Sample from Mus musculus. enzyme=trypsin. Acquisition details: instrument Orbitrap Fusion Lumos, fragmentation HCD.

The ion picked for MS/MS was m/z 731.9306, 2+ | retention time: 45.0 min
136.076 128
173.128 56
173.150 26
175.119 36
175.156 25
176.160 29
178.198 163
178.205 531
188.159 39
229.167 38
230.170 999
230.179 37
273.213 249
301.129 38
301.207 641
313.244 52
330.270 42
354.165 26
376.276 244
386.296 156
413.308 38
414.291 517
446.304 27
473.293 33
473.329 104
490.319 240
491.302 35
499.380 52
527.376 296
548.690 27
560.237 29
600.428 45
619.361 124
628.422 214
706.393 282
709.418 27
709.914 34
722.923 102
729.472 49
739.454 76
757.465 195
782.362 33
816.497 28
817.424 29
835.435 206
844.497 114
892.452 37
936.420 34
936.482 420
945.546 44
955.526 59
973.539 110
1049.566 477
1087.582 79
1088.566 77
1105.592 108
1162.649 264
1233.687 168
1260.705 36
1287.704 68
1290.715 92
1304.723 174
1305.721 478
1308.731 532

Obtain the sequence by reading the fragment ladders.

The 2+ precursor ion, m/z 731.9306, has neutral mass 1461.847 Da.

y series | from C-terminus | start H2O + H+ (19.018):
y1 376.276: +357.258 = K(+229.16)
y2 490.319: +114.043 = N
y3 619.361: +129.042 = E
y4 706.393: +87.032 = S
y5 835.435: +129.042 = E
y6 936.482: +101.047 = T
y7 1049.566: +113.084 = L/I
y8 1162.649: +113.083 = L/I
Spacing between the final y ion and MH+: 300.20 = A with the terminal +229.16

The b ions, taken from the N-terminus, build up from a proton (1.007):
b1 301.207: +300.200 = A with the terminal +229.16
b2 414.291: +113.084 = L/I
b3 527.376: +113.085 = L/I
b4 628.422: +101.046 = T
b5 757.465: +129.043 = E
b6 844.497: +87.032 = S
b7 973.539: +129.042 = E
b8 1087.582: +114.043 = N
Difference between MH+ less water and the last b ion: 357.26 = K(+229.16)

The peptide comes out as (+229.16)-AILTESENK(+229.16), calculated mass 1461.844 Da. Caveat: nothing in these steps tells L from I.

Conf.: 99%
What each peak is:
230.170 whole tag
273.213 a1
301.207 b1
376.276 y1
386.296 a2
414.291 b2
473.293 y2-NH3
490.319 y2
499.380 a3
527.376 b3
600.428 a4
619.361 y3
628.422 b4
706.393 y4
722.923 precursor-H2O++
729.472 a5
739.454 b5-H2O
757.465 b5
816.497 a6
817.424 y5-H2O
835.435 y5
844.497 b6
936.482 y6
945.546 a7
955.526 b7-H2O
973.539 b7
1049.566 y7
1087.582 b8
1162.649 y8